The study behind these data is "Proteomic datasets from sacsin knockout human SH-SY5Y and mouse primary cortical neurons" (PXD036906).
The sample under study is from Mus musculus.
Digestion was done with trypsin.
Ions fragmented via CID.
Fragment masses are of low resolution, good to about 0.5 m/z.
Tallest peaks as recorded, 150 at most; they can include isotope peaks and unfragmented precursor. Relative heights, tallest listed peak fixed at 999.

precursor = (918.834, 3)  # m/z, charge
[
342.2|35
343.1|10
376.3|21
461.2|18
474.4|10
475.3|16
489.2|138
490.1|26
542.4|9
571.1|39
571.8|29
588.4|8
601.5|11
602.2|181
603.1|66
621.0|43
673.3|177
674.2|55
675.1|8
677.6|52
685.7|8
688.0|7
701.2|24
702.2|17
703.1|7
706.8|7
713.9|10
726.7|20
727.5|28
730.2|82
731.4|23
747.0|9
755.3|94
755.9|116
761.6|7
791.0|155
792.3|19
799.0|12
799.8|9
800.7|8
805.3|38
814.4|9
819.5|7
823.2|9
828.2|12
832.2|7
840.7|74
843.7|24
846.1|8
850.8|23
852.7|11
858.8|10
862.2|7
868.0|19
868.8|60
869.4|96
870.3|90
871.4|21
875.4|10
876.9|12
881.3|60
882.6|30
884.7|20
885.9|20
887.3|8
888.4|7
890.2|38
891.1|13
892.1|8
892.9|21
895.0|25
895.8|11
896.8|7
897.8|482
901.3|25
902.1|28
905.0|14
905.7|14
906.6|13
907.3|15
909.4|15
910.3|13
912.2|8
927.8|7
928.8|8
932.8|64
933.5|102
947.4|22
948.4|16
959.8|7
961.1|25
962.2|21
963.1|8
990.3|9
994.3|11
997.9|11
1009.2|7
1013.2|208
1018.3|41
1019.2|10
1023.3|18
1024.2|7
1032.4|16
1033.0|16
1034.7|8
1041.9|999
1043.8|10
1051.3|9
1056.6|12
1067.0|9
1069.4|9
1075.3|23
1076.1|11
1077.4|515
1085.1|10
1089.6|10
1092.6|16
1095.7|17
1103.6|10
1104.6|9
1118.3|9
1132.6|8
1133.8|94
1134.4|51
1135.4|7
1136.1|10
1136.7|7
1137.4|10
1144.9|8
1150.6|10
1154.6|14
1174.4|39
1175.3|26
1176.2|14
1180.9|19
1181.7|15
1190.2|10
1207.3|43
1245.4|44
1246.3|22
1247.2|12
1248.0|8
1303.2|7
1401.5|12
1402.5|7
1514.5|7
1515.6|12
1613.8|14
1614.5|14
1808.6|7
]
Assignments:
y1 376.3
y6 947.4
y12^2+ 755.3
y13^2+ 791.0
y15^2+ 869.4
y16^2+ 897.8
y17^2+ 933.5
y18^2+ 1013.2
y19^2+ 1041.9
y20^2+ 1077.4
y21^2+ 1133.8
y22^2+ 1207.3
b3 342.2
b4 489.2
b5 602.2
b6 673.3
b7 730.2
b8 890.2
b10 1018.3
b12 1174.4
b13 1245.4
b15^2+ 701.2
b4 isotope 490.1
b5 isotope 603.1
b6 isotope 674.2
b7 isotope 731.4
b8 isotope 891.1
y6 isotope 948.4
b10 isotope 1019.2
b12 isotope 1175.3
b13 isotope 1246.3
Assignment: (+42.01)-ALDFLAGC(+57.02)AGGVAGVIVGHPFDIVK(+229.16) (prob. 99%)
Monoisotopic mass: 2753.4777 Da
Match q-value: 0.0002
From protein: Mitochondrial basic amino acids transporter (Slc25a29, Q8BL03)
Position in protein: 2-26
Taxon: Mus musculus
Observed mass: 2753.480 Da